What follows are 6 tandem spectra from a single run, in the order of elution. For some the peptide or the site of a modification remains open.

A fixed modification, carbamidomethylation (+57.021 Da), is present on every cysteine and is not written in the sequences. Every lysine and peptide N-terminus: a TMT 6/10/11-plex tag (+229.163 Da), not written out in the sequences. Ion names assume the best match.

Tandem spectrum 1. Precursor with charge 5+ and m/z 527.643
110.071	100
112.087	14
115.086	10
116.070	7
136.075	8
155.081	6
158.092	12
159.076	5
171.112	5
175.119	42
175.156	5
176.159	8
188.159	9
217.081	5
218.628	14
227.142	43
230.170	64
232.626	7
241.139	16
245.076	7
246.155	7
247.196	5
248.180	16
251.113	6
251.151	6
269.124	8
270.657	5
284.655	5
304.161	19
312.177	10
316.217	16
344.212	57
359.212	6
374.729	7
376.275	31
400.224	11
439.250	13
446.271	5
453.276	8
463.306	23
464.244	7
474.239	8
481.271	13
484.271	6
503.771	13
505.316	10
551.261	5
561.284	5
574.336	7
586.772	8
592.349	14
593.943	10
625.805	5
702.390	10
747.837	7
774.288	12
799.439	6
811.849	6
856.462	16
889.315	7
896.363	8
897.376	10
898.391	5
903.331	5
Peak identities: 110.071 (immonium H) | 230.170 (tag ion) | 344.212 (b1) | 376.275 (y1) | 463.306 (y2) | 304.161 (b4-H2O^2) | 316.217 (a1) | 241.139 (b2^2) | 592.349 (y3) | 112.087 (immonium R-NH3) | 481.271 (b2) | 439.250 (y5^2) | 503.771 (y6^2) | 593.943 (y12^3) | 453.276 (a2) | 574.336 (y3-H2O) | 374.729 (y4^2) | 245.076 (int. DE) | 232.626 (b2-NH3^2) | 747.837 (y10^2) | 464.244 (b2-NH3) | 561.284 (y7^2) | 625.805 (y8^2) | 284.655 (b3^2) | 217.081 (int. ES)
Matches:
1) NHSGN(+0.98)DERDEEDEERESK, 70%
2) NHSGNDER(+0.98)DEEDEERESK, 20%
Measured neutral mass: 2633.179 Da

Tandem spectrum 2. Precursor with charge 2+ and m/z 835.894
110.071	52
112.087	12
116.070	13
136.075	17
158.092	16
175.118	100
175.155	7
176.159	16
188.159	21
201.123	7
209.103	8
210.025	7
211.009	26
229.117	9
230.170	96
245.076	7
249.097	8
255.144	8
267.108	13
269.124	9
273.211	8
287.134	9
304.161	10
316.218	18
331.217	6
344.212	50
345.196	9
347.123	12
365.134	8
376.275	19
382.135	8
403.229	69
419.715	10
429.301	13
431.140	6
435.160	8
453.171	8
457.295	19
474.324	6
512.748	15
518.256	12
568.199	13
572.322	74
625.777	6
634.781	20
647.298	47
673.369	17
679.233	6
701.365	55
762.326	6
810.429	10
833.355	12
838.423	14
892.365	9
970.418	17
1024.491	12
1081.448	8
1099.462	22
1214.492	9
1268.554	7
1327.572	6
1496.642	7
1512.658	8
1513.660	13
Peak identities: 175.118 (y1) | 230.170 (tag ion) | 572.322 (b3) | 403.229 (y3) | 701.365 (b4) | 110.071 (immonium H) | 344.212 (b1) | 647.298 (y5) | 1099.462 (y9) | 634.781 (b9^2) | 457.295 (b2) | 316.218 (a1) | 673.369 (a4) | 970.418 (y8) | 158.092 (y1-NH3) | 512.748 (b7^2) | 838.423 (b5) | 429.301 (a2) | 267.108 (int. EH) | 1024.491 (b7) | 112.087 (immonium R-NH3) | 833.355 (y7) | 518.256 (y4) | 304.161 (y2) | 810.429 (a5) | 229.117 (int. ID) | 287.134 (y2-NH3) | 1214.492 (y10) | 249.097 (int. EH-H2O) | 382.135 (int. DEH) | 209.103 (int. HA) | 1081.448 (y9-H2O) | 453.171 (int. DEHA) | 245.076 (int. DE) | 201.123 (int. ID-CO) | 1268.554 (b9) | 625.777 (b9-H2O^2) | 1327.572 (y11) | 431.140 (int. AN(+0.98)ED) | 762.326 (y6)
Matches:
1) NIDEHAN(+0.98)EDVER, 99%
Calculated monoisotopic mass: 1669.7746 Da
Share of listed intensity explained: 77%
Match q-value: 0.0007
Measured neutral mass: 1669.773 Da
Residues the ladder does not order: none

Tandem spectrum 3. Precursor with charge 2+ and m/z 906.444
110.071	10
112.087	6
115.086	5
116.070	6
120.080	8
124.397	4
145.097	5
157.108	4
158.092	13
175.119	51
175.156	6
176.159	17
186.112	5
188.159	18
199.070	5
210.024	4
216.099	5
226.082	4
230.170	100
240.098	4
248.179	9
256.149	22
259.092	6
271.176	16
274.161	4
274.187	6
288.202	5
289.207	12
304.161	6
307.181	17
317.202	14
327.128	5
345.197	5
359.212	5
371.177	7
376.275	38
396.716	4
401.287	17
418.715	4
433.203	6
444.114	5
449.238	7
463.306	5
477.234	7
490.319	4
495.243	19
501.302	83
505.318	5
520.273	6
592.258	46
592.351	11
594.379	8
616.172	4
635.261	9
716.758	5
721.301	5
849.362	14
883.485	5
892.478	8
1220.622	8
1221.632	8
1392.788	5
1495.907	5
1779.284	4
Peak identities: 230.170 (tag ion) | 592.258 (b3) | 376.275 (y1) | 849.362 (b5) | 317.202 (b1) | 289.207 (a1) | 592.351 (y3) | 1221.632 (y8+i) | 1220.622 (y8) | 449.238 (a2) | 477.234 (b2) | 721.301 (b4) | 505.318 (y2)
Matches:
1) SCN(+0.98)EQIEESEK, 99%
Calculated monoisotopic mass: 1810.8661 Da
Share of listed intensity explained: 36%
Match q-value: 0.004
Measured neutral mass: 1810.873 Da
Residues the ladder does not order: I6-E8

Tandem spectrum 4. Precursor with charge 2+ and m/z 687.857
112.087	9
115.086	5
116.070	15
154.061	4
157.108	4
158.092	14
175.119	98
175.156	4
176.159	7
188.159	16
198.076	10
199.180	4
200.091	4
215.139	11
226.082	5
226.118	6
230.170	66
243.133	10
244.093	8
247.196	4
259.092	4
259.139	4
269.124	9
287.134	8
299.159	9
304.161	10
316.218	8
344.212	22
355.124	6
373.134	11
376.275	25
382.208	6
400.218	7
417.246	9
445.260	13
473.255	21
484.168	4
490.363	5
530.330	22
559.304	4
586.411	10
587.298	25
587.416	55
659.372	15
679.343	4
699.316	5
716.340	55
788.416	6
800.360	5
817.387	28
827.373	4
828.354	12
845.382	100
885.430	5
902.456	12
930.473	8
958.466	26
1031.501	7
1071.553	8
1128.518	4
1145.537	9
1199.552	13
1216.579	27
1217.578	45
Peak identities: 845.382 (b5) | 175.119 (y1) | 230.170 (tag ion) | 716.340 (b4) | 817.387 (a5) | 958.466 (b6) | 587.298 (b3) | 344.212 (b1) | 530.330 (y4) | 473.255 (b2) | 659.372 (y5) | 158.092 (y1-NH3) | 445.260 (a2) | 902.456 (y7) | 828.354 (b5-NH3) | 215.139 (int. EI-CO) | 373.134 (int. ENE) | 243.133 (int. EI) | 304.161 (y2) | 417.246 (y3) | 112.087 (immonium R-NH3) | 244.093 (int. EN) | 930.473 (a6) | 316.218 (a1) | 287.134 (y2-NH3) | 1071.553 (b7) | 400.218 (y3-NH3) | 1031.501 (y8) | 355.124 (int. ENE-H2O) | 788.416 (y6) | 226.082 (int. EN-H2O) | 885.430 (y7-NH3) | 699.316 (b4-NH3) | 157.108 (y1-H2O) | 559.304 (a3) | 259.092 (int. EE) | 679.343 (precursor-NH3^2) | 827.373 (b5-H2O)
Matches:
1) NENEEILER, 99%
Calculated monoisotopic mass: 1373.6990 Da
Share of listed intensity explained: 69%
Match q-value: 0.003
Measured neutral mass: 1373.699 Da
Residues the ladder does not order: none

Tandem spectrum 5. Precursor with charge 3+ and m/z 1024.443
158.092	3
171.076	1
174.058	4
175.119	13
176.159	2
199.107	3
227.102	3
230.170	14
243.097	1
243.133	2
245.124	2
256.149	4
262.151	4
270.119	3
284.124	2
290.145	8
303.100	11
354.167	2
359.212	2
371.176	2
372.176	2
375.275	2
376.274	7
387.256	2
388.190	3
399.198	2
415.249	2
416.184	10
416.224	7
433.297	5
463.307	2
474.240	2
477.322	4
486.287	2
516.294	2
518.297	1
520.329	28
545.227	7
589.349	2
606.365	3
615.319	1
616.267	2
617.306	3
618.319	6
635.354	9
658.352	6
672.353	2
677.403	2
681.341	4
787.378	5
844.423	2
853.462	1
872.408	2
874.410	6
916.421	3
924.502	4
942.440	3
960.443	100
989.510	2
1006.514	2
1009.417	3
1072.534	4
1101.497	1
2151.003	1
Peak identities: 230.170 (tag ion) | 376.274 (y1) | 787.378 (b7) | 477.322 (y2) | 916.421 (b8) | 606.365 (y3) | 486.287 (b4) | 989.510 (y7-H3PO4) | 387.256 (a3) | 415.249 (b3) | 677.403 (y4) | 672.353 (b6) | 1101.497 (b11)
Matches:
1) GGAAGEDEAGGPEGDPEEEDS(+79.97)QAETK via the M+1 peak, 90%
Calculated monoisotopic mass: 3069.2978 Da
Share of listed intensity explained: 14%
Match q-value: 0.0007
Measured neutral mass: 3070.307 Da (M+1 peak)
Residues the ladder does not order: G1-A3, G5-E6, A9-G11, P12-Q22

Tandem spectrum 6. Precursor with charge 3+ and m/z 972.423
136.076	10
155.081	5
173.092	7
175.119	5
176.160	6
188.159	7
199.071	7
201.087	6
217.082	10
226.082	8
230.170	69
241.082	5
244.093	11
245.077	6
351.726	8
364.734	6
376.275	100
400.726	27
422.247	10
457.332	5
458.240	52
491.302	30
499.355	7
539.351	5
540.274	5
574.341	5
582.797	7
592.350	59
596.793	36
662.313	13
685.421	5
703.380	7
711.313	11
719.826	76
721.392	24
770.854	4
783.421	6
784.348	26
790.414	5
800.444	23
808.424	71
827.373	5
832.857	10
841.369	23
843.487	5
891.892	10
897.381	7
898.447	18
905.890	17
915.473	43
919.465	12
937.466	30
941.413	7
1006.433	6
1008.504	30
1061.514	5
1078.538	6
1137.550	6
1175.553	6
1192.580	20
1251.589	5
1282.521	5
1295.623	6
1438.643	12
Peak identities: 376.275 (y1) | 808.424 (y5) | 230.170 (tag ion) | 592.350 (y3) | 458.240 (b6^2) | 915.473 (b6) | 491.302 (y2) | 1008.504 (y7) | 937.466 (y6) | 400.726 (b5^2) | 721.392 (y4) | 800.444 (b5) | 898.447 (b6-NH3) | 244.093 (int. EN) | 217.082 (int. ES) | 136.076 (immonium Y) | 226.082 (int. EN-H2O) | 703.380 (y4-H2O) | 199.071 (int. ES-H2O) | 173.092 (int. EA-CO) | 499.355 (b2) | 1137.550 (y8) | 783.421 (b5-NH3) | 245.077 (int. ED) | 201.087 (int. EA) | 685.421 (b4) | 1251.589 (y9) | 790.414 (y5-H2O) | 539.351 (b3-NH3) | 574.341 (y3-H2O)
Matches:
1) LRGEDDY(+79.97)NM(+15.99)DENEAESETDK via the M+1 peak, 50%
2) LRGEDDYNM(+15.99)DENEAES(+79.97)ETDK via the M+1 peak, 40%
Measured neutral mass: 2914.247 Da (M+1 peak)

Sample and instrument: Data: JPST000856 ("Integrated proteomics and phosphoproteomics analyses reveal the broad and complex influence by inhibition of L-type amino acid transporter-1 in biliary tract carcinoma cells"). The sample was sourced from Homo sapiens. Proteolysis: trypsin. Run on Q Exactive.